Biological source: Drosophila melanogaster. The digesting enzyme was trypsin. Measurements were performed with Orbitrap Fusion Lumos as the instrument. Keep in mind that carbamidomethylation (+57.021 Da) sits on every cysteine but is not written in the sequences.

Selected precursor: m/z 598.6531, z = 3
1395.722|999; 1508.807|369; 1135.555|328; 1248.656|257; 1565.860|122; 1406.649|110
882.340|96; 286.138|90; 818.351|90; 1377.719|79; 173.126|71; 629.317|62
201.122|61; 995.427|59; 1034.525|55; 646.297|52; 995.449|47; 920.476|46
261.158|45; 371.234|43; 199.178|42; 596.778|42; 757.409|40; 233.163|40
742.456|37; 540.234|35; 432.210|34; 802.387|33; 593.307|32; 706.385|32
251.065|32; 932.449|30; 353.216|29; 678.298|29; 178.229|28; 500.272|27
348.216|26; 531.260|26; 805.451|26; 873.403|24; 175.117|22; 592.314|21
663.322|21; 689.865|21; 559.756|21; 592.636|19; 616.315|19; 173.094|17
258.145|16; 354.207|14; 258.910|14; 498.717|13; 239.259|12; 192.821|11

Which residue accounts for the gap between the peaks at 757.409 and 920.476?
The two peaks differ by 163.067; this matches tyrosine (Y), residue mass 163.063.

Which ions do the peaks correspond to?
y1 at 175.117 | internal-LF-CO at 233.163 | a3 at 258.145 | internal-LF at 261.158 | b3 at 286.138 | y3-NH3 at 354.207 | y3 at 371.234 | y4 at 500.272 | prec-H2O^3+ at 592.636 | y10-NH3^2+ at 616.315 | y5 at 629.317 | y11-NH3^2+ at 689.865 | y6 at 757.409 | y7 at 920.476 | y8 at 1034.525 | y9 at 1135.555 | y10 at 1248.656 | y11-H2O at 1377.719 | y11 at 1395.722 | b12-NH3 at 1406.649 | y12 at 1508.807

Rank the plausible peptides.
GDLLFLTNYKEEPVR (99%)

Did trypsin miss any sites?
1; cleavage was missed after K10.

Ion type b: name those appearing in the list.
b3.

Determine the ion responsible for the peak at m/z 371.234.
It is y3 at m/z 371.234: the last 3 residues (PVR), charge 1+.

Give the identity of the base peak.
m/z 1395.722 corresponds to y11, i.e. the last 11 residues (FLTNYKEEPVR), charge 1+.